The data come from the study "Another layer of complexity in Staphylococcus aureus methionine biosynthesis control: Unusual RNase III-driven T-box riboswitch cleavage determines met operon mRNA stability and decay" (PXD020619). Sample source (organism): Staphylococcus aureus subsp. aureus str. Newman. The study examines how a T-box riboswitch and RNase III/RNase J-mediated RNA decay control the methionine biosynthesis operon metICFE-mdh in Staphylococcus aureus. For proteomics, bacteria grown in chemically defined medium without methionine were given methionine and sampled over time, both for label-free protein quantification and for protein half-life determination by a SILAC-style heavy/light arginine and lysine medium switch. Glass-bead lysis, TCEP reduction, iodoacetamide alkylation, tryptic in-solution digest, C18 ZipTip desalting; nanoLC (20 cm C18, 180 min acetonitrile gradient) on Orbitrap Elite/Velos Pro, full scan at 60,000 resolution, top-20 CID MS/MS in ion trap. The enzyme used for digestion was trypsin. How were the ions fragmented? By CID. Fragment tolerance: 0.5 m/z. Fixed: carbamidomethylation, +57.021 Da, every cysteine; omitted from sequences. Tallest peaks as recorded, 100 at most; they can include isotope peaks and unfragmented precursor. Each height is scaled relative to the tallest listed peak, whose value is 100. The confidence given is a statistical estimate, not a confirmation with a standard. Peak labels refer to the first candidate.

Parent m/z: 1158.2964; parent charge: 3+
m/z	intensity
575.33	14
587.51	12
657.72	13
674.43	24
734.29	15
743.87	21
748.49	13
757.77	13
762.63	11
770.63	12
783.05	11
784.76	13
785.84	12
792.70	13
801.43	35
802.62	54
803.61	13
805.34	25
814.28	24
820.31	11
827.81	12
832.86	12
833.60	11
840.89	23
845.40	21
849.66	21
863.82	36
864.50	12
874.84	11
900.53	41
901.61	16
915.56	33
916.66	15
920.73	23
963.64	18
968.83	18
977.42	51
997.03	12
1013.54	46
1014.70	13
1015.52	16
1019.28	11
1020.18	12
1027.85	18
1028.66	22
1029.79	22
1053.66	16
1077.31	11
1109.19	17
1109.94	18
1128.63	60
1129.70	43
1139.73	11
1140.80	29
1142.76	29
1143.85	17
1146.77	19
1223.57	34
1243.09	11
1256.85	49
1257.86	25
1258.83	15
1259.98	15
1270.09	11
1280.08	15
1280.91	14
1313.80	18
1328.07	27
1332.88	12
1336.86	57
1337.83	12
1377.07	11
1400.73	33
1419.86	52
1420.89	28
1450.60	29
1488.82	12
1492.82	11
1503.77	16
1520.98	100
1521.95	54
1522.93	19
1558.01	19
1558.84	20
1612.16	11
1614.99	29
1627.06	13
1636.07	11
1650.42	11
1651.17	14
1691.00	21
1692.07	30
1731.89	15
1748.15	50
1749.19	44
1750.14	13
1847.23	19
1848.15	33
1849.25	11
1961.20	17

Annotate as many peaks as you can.
587.51 y5, 674.43 y6, 802.62 y7, 915.56 y8, 1028.66 y9, 1142.76 y10, 1256.85 y11, 1419.86 y12, 1520.98 y13, 1691.00 y15, 1748.15 y16, 874.84 y16++, 1847.23 y17, 575.33 b5, 801.43 b7, 900.53 b8, 1013.54 b9, 1128.63 b10, 1313.80 b12, 657.72 b12++, 757.77 b14++, 1627.06 b15, 814.28 b15++, 863.82 b16++, 920.73 b18++, 977.42 b19++, 1027.85 b20++, 1223.57 b23++, 1280.08 b24++, 1400.73 b26++, 1558.01 b29++, 1109.19 y21++ or b21++, 803.61 y7 iso1, 901.61 b8 iso1, 916.66 y8 iso1, 1014.70 b9 iso1, 1129.70 b10 iso1, 1143.85 y10 iso1, 1257.86 y11 iso1, 1420.89 y12 iso1, 1521.95 y13 iso1, 1749.19 y16 iso1

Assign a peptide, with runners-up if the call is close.
TSTERPEVLDKGTVIVGGITYNNLIQSVELAR
Est. probability: 99%